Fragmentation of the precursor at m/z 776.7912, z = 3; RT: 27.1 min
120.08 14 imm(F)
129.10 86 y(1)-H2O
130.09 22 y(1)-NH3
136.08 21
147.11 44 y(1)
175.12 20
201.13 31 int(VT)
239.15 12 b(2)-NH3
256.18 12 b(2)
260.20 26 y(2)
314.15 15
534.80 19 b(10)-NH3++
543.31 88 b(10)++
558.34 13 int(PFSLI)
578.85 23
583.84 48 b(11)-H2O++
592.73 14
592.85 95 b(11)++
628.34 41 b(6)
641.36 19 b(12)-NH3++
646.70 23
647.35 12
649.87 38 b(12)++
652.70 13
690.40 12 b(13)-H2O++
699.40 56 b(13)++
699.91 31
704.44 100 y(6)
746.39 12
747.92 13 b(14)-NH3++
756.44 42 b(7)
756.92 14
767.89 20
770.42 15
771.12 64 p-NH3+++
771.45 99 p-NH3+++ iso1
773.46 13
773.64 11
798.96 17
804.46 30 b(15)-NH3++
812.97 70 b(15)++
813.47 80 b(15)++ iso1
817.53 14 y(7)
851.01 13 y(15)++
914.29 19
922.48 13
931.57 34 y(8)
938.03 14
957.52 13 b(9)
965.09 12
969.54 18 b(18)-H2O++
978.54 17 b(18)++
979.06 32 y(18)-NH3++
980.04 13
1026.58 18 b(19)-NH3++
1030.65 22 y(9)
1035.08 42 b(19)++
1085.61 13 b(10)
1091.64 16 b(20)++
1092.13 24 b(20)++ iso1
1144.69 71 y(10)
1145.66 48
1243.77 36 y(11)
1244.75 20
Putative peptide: VRVTGDKSNKVNVNIPFSLIK
Estimated probability: 99%
Alternatives: nothing close
Calculated monoisotopic mass: 2327.3325 Da; Error: +8.3 ppm; Bond coverage: 13 of 20; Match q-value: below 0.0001; Source protein: YvlB/LiaX N-terminal domain-containing protein (DEACI_0703, A0A8S0WLK9); Protein's organism: Acididesulfobacillus acetoxydans; Measured neutral mass: 2327.352 Da

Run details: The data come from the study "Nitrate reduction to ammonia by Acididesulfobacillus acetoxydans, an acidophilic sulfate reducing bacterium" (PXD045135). This one is from Acididesulfobacillus acetoxydans. Sample details: strain: DSM 29876; material: cells; medium: anoxic basal medium with glycerol and yeast extract; time: mid-exponential phase; treatment: sulfate as electron acceptor (20 mM sulfate). The enzyme used for digestion was trypsin. Recorded with HCD fragmentation (instrument: Orbitrap Exploris 480).